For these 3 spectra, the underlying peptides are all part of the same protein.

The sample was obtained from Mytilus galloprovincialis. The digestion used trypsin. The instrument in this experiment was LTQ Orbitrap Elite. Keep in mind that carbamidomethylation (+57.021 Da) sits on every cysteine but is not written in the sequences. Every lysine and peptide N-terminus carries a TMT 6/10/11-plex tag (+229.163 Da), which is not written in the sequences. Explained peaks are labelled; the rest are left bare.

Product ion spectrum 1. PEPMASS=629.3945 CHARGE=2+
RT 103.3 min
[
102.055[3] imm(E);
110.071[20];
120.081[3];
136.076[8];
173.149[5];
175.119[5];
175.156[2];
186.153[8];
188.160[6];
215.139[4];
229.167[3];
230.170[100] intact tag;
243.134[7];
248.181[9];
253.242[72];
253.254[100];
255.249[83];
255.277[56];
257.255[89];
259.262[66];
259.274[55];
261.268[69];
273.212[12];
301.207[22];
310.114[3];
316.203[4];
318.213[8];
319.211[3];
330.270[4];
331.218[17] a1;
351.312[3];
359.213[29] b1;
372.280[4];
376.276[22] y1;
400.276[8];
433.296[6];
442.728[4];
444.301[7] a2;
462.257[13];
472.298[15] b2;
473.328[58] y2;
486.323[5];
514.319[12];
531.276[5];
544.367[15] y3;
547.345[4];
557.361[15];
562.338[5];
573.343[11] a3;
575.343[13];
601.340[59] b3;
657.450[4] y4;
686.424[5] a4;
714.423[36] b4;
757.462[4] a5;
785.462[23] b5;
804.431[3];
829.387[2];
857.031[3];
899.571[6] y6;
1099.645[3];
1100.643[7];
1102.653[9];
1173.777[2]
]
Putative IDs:
1. ELELAPK | 0.99

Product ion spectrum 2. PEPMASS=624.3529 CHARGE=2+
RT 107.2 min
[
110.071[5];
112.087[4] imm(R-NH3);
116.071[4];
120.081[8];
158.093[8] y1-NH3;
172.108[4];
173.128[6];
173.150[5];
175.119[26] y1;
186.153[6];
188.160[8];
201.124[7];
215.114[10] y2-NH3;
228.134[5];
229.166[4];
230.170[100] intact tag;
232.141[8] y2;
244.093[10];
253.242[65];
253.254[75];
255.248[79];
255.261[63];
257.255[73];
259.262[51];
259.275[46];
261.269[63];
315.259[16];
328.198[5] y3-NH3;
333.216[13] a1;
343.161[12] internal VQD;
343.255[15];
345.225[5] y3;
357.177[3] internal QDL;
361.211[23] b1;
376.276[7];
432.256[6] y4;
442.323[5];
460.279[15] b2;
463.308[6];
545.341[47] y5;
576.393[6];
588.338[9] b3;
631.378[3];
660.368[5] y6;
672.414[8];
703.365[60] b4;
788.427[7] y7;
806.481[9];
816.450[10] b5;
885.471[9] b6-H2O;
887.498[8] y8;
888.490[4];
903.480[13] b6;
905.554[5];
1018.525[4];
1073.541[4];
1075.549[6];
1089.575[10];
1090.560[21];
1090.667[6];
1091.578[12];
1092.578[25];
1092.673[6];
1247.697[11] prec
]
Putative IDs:
1. MVQDLSIGR | 0.99

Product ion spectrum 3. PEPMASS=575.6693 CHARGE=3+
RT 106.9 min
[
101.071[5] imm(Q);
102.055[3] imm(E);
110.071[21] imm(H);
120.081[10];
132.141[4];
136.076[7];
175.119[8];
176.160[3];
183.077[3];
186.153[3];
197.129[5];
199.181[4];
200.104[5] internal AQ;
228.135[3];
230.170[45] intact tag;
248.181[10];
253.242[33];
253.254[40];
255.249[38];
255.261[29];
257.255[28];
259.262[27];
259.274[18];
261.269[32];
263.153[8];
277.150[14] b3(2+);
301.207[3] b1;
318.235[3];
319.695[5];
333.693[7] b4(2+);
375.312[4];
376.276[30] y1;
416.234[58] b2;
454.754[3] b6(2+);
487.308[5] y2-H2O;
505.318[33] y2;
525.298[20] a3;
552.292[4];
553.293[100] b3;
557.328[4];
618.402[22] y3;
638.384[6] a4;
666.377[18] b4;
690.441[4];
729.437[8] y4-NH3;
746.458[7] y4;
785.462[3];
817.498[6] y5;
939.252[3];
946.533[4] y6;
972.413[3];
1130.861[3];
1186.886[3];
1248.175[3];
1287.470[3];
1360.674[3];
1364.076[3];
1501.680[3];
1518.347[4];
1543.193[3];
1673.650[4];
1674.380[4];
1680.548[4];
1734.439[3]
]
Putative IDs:
1. ADHLIEAQLEK | 0.99

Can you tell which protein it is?
Glycine--tRNA ligase (MGAL_10B063688, A0A8B6D126).

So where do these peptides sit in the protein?
ELELAPK (112-118), ADHLIEAQLEK (216-226), MVQDLSIGR (706-714).

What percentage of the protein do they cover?
Out of 736 residues, 27; that is 4%.